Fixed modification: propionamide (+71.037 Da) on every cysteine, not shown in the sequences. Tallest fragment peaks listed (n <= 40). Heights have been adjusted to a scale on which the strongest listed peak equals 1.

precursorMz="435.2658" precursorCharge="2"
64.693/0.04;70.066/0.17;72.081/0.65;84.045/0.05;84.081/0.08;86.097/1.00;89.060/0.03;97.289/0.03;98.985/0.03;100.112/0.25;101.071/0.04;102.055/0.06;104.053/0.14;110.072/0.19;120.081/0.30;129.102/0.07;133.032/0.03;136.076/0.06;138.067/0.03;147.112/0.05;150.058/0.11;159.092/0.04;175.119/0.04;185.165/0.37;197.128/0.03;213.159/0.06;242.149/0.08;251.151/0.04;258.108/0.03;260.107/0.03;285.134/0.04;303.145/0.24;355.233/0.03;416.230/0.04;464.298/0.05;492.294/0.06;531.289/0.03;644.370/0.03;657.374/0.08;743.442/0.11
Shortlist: not identified
Measured neutral mass: 868.517 Da

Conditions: The sample derives from Homo sapiens. Recorded for this sample: material: cerebral thrombus; clinical group: acute ischemic stroke with large vessel occlusion; treatment: mechanical thrombectomy; extract: gel portion 130-40 kDa, in-gel tryptic digest. Protein digestion was performed with trypsin. Acquired on Q Exactive with HCD.